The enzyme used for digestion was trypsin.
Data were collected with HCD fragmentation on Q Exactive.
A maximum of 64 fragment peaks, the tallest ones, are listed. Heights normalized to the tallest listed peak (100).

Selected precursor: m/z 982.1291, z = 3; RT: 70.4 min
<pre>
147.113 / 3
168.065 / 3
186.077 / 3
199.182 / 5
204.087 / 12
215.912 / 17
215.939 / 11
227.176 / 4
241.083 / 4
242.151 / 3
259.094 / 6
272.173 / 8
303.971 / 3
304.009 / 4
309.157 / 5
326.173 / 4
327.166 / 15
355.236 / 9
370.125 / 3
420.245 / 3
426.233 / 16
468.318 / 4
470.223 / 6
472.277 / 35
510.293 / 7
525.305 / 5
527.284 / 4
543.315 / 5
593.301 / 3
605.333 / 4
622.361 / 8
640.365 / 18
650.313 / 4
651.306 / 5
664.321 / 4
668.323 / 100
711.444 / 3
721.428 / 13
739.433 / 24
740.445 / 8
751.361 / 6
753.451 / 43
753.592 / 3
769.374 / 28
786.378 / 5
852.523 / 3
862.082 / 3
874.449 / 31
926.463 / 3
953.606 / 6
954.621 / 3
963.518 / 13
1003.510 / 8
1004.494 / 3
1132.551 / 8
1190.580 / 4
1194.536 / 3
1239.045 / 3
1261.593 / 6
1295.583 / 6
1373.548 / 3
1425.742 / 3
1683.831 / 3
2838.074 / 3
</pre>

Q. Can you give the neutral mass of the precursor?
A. 2943.365 Da, from (m/z − 1.00728) × 3.

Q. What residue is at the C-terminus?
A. Lysine (K).

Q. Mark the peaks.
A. 147.11: y1 | 420.25: y4 | 664.32: y6 | 874.45: y8 | 1003.51: y9 | 1132.55: y10 | 1261.59: y11 | 1239.05: y21(2+) | 1295.58: y22(2+) | 227.18: b2 | 355.24: b3 | 468.32: b4 | 852.52: b7 | 1425.74: b12 | 1683.83: b14 | 769.37: b13-NH3(2+) | 199.18: a2 | 326.17: PLD internal

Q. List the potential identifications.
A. LLQIIDREGEEEEEEEEPLDESSVK
Confidence in the match: 99%

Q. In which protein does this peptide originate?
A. Beta-catenin-like protein 1 (CTNNBL1, O62703), residues 59 to 83.